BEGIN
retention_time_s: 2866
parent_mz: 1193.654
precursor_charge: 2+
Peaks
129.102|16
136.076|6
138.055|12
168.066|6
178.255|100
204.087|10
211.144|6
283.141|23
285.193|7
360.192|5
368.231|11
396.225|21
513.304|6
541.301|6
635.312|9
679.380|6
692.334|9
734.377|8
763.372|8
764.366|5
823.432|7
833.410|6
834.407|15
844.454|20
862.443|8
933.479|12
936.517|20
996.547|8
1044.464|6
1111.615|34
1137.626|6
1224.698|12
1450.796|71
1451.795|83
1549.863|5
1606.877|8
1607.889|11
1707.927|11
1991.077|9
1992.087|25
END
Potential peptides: {"LPGQPSVTGVPELPGLPSATRALE": "90%"}
Modified residues: none
Chemical formula: C106H176N28O34
Matched intensity: 56%
Cleavages seen: 9 of 23
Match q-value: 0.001
Source protein: Protein SON (SON, P18583)
Measured neutral mass: 2385.293 Da
Peak annotations: b2 (211.14); PGQ internal (283.14); a4 (368.23); b4 (396.23); PSVTGV internal (541.30); b7 (679.38); y8 (844.45); b10 (936.52); y10-H2O (996.55); y11 (1111.62); y12 (1224.70); y14 (1450.80); y14 isotope (1451.80); y15 (1549.86); y16 (1606.88); y16 isotope (1607.89); y17 (1707.93); y20 (1991.08)

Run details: Source species: Homo sapiens. Sample conditions: material: cell lysate affinity pull-down; extract: anti-HA pull-down. The protein sample was treated with Glu-C for digestion. Run on Orbitrap Fusion Lumos, fragmented with HCD.